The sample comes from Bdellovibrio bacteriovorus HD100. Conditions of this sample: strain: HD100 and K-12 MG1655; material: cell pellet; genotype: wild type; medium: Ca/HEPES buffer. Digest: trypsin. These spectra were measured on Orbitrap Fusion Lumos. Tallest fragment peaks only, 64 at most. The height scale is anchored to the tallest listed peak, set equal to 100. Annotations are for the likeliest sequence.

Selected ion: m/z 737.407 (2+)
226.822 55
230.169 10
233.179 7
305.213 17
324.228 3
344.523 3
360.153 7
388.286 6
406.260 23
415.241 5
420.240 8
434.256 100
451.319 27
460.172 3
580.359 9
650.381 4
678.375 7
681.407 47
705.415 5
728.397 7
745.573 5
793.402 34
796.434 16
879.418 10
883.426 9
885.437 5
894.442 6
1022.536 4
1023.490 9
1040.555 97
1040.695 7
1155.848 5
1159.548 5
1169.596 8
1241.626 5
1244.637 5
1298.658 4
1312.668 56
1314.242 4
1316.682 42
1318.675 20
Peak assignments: {"451.319": "y1", "580.359": "y2", "681.407": "y3", "796.434": "y4", "1040.555": "y6", "434.256": "b1", "678.375": "b3", "793.402": "b4", "894.442": "b5", "1023.490": "b6", "1022.536": "y6-18", "406.260": "a1", "650.381": "a3", "728.397": "p-18^2", "360.153": "internal PFD", "305.213": "cleaved tag"}
Suggested sequence: [TMTpro]-EPFDTEK[TMTpro]
Estimated probability: 95%
Also possible: n/a
Elemental formula: C54[13C]14H106N10[15N]4O21; Monoisotopic mass: 1472.8008 Da; Intensity explained: 58%; Bond coverage: 5 of 6; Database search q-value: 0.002; Protein's organism: Bdellovibrio bacteriovorus